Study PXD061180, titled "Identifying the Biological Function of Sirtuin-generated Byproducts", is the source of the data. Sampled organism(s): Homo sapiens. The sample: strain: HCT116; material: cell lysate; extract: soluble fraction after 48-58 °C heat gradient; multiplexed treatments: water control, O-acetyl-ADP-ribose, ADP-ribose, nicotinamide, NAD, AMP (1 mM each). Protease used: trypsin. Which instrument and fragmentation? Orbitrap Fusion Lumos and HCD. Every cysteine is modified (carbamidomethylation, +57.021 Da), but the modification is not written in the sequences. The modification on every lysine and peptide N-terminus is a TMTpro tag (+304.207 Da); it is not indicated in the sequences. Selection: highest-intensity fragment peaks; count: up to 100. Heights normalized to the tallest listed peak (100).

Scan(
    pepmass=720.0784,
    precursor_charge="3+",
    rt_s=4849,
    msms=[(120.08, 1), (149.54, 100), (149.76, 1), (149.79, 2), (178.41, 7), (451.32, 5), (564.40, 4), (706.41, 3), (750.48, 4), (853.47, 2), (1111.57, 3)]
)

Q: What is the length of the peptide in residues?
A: Residue count: 14.

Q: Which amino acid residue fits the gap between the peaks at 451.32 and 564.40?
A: It works out to 113.08, which fits leucine or isoleucine (L/I) (residue mass 113.08).

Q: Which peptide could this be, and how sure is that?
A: SQSVFSGNPSIWLK
Estimated probability: 90%

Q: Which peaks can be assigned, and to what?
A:
| m/z | ion |
|---|---|
| 451.32 | y(1) |
| 750.48 | y(3) |
| 564.40 | y(2) |
| 706.41 | b(4) |
| 1111.57 | b(8) |
| 853.47 | b(5) |
| 120.08 | Imm-F |

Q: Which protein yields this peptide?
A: Transmembrane protein 214 (TMEM214, Q6NUQ4), residues 130 to 143.

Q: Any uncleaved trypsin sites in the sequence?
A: No.

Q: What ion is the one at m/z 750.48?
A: The ion y(3) accounts for m/z 750.48: the last 3 residues (WLK), charge 1+.

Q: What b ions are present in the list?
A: b4, b5 and b8.